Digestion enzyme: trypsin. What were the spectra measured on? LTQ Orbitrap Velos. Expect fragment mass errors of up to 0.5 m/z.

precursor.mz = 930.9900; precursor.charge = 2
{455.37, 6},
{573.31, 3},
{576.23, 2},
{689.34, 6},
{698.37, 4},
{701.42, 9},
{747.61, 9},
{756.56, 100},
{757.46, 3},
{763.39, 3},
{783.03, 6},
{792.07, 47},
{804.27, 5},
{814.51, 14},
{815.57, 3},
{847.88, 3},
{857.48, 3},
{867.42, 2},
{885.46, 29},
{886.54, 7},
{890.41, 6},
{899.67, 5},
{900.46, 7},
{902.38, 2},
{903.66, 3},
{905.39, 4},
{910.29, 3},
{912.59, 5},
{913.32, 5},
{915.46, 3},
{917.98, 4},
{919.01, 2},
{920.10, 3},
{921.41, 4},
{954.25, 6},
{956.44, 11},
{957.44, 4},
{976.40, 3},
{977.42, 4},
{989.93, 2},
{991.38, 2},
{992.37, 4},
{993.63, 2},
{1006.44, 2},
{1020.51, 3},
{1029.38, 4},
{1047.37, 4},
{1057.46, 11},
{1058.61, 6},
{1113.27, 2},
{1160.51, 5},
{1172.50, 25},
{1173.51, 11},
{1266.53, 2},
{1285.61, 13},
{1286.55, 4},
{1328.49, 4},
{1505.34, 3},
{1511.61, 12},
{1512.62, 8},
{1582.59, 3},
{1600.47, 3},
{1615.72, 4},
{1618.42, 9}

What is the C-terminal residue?
Lysine, i.e. K.

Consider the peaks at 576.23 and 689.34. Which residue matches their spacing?
Observed 113.11, residue mass 113.08, matched to leucine or isoleucine (L/I).

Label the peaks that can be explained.
y5+ at 573.31, y6+ +Q at 701.42, y7+ +L at 814.51, y8+ +A at 885.46, y9+ +A at 956.44, y10+ +T at 1057.46, y11+ +D at 1172.50, y12+ +I at 1285.61, y14+ +PE at 1511.61, y14++ at 756.56, y15++ +A at 792.07, y16++ +M at 857.48, b5+ at 576.23, b6+ +I at 689.34, b7+ +D at 804.27, b8+ +T at 905.39, b9+ +A at 976.40, b10+ +A at 1047.37, b11+ +L at 1160.51, b15+ at 1615.72, y8-H2O+ at 867.42, y14-H2O++ at 747.61, b10-H2O+ at 1029.38, y7+ isotope at 815.57, y8+ isotope at 886.54, y9+ isotope at 957.44, y10+ isotope at 1058.61, y11+ isotope at 1173.51, y12+ isotope at 1286.55, y14+ isotope at 1512.62

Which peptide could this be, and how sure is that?
FMAPEIDTAALQDLVVK [firm]

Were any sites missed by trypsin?
Count: 0.